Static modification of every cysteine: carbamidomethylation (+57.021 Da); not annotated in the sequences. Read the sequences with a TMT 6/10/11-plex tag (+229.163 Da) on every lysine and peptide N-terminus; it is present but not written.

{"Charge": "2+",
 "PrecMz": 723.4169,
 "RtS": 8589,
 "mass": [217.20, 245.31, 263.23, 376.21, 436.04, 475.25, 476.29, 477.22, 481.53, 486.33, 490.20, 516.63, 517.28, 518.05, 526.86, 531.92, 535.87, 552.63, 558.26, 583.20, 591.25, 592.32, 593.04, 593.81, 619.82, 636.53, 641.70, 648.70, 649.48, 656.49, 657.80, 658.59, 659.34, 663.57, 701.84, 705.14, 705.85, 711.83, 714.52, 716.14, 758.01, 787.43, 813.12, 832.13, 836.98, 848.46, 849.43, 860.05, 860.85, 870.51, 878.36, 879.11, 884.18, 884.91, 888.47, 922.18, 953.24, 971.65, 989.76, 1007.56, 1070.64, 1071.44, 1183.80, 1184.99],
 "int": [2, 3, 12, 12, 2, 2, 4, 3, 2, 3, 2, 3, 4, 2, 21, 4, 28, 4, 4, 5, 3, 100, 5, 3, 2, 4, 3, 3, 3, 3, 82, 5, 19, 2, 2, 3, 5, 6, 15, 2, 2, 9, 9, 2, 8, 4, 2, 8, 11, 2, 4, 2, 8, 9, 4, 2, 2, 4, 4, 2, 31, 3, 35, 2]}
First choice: NLTTPNTVIML
P(correct): 0.99
Mods: only the fixed ones
Chemical formula: C61[13C]4H113N14[15N]O19S
Calculated monoisotopic mass: 1444.8162 Da
Precursor error: +2.1 ppm
Explained intensity: 26%
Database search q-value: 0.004
Measured neutral mass: 1444.819 Da
Cleavage: one end was not made by the enzyme
Explained peaks:
- b9, 1183.80
- b8, 1070.64
- b4, 659.34
- parent-H2O(2+), 714.52
- y2, 263.23
- y3, 376.21
- y7, 787.43
- y8, 888.47
- b8+i, 1071.44
- b9+i, 1184.99
- y4, 475.25

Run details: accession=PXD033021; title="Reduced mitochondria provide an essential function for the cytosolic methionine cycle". The sample is from Paratrimastix pyriformis. Sample details: material: cells; tmt channels: differential centrifugation subcellular fractions (LOPIT). Protease: trypsin. Mass spectrometer: Orbitrap Fusion. Fragmentation method: CID. Expect fragment mass errors of up to 0.5 m/z.